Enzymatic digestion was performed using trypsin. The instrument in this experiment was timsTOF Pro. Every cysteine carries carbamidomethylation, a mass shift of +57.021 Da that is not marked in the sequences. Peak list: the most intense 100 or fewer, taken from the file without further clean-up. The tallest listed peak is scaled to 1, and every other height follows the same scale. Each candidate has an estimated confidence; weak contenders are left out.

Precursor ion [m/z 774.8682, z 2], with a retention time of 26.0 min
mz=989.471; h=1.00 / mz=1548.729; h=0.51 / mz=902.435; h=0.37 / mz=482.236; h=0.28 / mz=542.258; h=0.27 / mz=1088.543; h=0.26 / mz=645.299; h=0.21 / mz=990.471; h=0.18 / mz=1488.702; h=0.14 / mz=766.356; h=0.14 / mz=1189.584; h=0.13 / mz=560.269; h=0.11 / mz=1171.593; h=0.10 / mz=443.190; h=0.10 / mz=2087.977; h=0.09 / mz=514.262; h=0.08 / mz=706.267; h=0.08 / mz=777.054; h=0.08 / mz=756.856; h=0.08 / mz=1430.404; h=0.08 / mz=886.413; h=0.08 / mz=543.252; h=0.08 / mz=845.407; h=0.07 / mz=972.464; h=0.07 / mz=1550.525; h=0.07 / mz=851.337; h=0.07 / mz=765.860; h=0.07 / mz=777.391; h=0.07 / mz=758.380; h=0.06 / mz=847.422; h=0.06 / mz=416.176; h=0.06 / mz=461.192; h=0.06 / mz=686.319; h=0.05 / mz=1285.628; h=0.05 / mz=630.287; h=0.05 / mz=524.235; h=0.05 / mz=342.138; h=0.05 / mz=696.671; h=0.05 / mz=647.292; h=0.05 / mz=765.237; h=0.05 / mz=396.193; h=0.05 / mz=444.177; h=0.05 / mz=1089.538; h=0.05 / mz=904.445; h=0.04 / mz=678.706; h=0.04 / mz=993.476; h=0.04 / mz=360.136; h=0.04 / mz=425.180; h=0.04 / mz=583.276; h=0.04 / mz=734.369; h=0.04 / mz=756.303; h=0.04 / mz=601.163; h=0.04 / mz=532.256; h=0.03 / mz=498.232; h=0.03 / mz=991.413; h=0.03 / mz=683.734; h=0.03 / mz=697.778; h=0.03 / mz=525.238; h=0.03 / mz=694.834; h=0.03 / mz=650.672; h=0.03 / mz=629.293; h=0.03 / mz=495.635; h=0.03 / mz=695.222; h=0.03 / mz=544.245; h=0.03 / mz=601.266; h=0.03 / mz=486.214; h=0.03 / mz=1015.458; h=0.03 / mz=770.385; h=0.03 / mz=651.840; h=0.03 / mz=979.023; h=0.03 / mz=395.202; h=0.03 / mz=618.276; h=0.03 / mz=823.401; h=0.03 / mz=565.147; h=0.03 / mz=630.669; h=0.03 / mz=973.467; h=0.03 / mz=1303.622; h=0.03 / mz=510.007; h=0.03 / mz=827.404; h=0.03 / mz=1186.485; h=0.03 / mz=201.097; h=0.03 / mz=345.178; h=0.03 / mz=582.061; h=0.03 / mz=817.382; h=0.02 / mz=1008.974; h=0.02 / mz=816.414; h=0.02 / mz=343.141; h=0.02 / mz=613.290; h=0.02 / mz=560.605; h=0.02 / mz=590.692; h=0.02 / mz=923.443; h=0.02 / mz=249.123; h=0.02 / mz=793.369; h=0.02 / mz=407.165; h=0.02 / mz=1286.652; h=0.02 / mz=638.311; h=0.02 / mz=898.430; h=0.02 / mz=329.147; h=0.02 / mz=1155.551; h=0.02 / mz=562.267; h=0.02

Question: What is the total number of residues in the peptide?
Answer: Residues: 15.

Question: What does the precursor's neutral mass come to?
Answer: First m/z − 1.00728, then × 2: 1547.722 Da.

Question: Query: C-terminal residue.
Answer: R = arginine.

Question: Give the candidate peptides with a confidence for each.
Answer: SGTNTVSGSIYSYGR
Probability: 99%
Runners-up: n/a

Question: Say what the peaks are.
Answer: 989.471 y9, 1548.729 parent, 902.435 y8, 482.236 y4, 542.258 b6-H2O, 1088.543 y10, 645.299 y5, 990.471 y9 isotope, 766.356 parent-NH3^2+, 1189.584 y11, 560.269 b6, 1171.593 y11-H2O, 443.190 b5-H2O, 886.413 b10-H2O, 845.407 y7, 765.860 parent-H2O^2+, 758.380 y6, 461.192 b5, 686.319 b8-H2O, 1285.628 y12-H2O, 342.138 b4-H2O, 647.292 b7, 444.177 b5-NH3, 1089.538 y10 isotope, 904.445 b10, 629.293 b7-H2O, 395.202 y3, 1303.622 y12, 827.404 y7-H2O, 345.178 internal TVSG, 343.141 b4-H2O isotope

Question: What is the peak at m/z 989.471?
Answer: The ion at m/z 989.471 is y9, corresponding to the last 9 residues (SGSIYSYGR), charge 1+.

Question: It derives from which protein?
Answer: TonB-dependent transporter Oar-like beta-barrel domain-containing protein (Fjoh_3920, A5FCY5), residues 243 to 257.